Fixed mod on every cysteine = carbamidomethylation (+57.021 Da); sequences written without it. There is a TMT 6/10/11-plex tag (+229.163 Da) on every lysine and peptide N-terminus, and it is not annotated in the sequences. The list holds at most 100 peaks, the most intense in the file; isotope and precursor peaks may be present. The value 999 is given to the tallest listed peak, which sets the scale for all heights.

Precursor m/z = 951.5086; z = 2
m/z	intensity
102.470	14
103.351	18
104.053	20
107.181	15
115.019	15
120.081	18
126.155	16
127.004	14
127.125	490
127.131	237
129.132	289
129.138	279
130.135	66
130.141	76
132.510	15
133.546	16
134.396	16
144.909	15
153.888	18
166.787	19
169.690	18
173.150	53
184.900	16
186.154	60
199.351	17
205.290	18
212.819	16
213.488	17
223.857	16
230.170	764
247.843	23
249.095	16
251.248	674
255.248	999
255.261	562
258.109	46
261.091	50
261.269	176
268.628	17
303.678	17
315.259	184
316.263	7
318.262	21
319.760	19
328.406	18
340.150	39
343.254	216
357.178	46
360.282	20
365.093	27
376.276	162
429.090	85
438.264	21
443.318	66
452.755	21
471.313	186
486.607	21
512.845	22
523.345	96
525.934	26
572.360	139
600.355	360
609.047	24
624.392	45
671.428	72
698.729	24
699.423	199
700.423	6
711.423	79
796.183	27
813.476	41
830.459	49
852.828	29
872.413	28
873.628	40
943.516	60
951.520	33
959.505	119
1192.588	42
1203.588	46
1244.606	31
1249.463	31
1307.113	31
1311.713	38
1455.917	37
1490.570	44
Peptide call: IQEVMEMTSTFK
Estimated confidence: firm, 99%
Alternative assignments: none in contention
Molecular formula: C78[13C]8H142N16[15N]2O25S2
Theoretical neutral mass: 1901.0044 Da
Intensity explained: 53%
Bond coverage: 10 of 11
Source protein: long-chain-fatty-acid--CoA ligase (A0A3Q2E6S1)
Residues: 572-583
Species: Cyprinodon variegatus
Observed mass: 1901.003 Da
Residues the ladder does not order: M7-T8
Peak identities: 230.170 cleaved tag, 127.125 reporter, 600.355 b3, 129.132 reporter, 129.138 reporter, 127.131 reporter, 343.254 b1, 699.423 b4, 471.313 b2, 315.259 a1, 376.276 y1, 572.360 a3, 959.505 b6, 523.345 y2, 711.423 y4, 130.141 reporter, 671.428 a4, 443.318 a2, 130.135 reporter, 943.516 y6, 830.459 b5, 357.178 int QEV, 1203.588 y8, 624.392 y3, 104.053 M immonium, 120.081 F immonium, 316.263 a1 M+1, 700.423 b4 M+1

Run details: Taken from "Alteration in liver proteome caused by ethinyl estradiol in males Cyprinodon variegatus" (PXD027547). Sample from Cyprinodon variegatus. The digest was prepared with trypsin. The mass spectrometer was LTQ Orbitrap Elite.